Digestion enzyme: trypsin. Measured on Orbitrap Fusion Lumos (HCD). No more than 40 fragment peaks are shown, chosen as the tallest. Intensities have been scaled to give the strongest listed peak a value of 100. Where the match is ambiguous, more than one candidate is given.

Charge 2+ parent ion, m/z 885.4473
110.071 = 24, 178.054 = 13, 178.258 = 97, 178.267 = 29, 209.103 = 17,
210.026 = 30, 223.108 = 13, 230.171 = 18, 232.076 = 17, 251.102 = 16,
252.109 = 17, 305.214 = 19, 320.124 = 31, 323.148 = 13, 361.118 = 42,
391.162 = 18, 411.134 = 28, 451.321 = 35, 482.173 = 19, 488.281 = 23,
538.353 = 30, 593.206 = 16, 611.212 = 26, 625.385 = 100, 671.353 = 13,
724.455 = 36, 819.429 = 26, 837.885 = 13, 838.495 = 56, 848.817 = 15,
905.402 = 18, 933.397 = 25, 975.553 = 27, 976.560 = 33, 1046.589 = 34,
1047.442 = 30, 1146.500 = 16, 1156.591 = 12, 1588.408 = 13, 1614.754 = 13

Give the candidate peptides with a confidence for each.
SYC[Carbamidomethyl]AEIAHNVSSK[TMTpro] (almost certain, 99%)

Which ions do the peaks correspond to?
625.385 is y3+, 838.495 is y5+, 361.118 is int C[Carbamidomethyl]AE, 724.455 is y4+, 451.321 is y1+, 1046.589 is y7+, 976.560 is y6+ M+1, 538.353 is y2+, 411.134 is b3+, 975.553 is y6+, 611.212 is b5+, 110.071 is Imm-H, 488.281 is y6++, 305.214 is tag ion, 482.173 is b4+, 232.076 is int C[Carbamidomethyl]A, 252.109 is int HN, 209.103 is int AH, 251.102 is b2+, 593.206 is b5-H2O+, 323.148 is int AHN, 223.108 is a2+

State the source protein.
Large ribosomal subunit protein eL32 (Rpl32, P62911), residues 94 to 106.

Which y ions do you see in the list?
y1, y2, y3, y4, y5, y6 and y7.

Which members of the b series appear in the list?
b2, b3, b4 and b5.